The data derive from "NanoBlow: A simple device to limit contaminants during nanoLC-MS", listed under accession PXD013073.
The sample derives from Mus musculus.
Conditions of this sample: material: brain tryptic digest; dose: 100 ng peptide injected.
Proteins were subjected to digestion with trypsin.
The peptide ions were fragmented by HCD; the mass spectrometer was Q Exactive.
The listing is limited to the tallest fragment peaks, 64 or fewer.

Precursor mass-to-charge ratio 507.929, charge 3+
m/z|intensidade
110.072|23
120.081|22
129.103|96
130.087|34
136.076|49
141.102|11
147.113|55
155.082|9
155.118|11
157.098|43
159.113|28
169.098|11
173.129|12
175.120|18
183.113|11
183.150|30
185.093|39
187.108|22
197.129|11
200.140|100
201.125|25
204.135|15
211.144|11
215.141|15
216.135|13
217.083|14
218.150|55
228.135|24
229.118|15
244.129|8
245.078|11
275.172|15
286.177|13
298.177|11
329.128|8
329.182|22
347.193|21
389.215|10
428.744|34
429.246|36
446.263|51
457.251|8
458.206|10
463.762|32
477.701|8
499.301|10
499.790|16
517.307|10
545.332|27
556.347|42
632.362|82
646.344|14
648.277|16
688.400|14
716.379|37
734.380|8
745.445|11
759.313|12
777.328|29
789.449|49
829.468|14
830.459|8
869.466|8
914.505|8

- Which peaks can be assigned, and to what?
  - y(1)-H2O, 129.10
- y(1)-NH3, 130.09
- y(1), 147.11
- y(2)-H2O, 200.14
- y(2)-NH3, 201.13
- b(2), 216.14
- y(2), 218.15
- SVV internal, 286.18
- y(3)-H2O, 329.18
- y(3), 347.19
- y(8)-H2O 2+, 428.74
- y(8)-H2O 2+ isotope, 429.25
- y(4), 446.26
- y(5), 545.33
- y(6), 632.36
- y(7), 745.45
- b(7)-H2O, 759.31
- b(7), 777.33

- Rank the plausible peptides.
  SKDTTDELSVVEAK
Match probability: 0.99
Also possible: none close

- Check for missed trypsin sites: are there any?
  Yes, 1: after K2.

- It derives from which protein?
  Gap junction gamma-3 protein (Gjc3, Q921C1), residues 253 to 266 (shared; other genes: 1).

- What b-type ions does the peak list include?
  b2 and b7.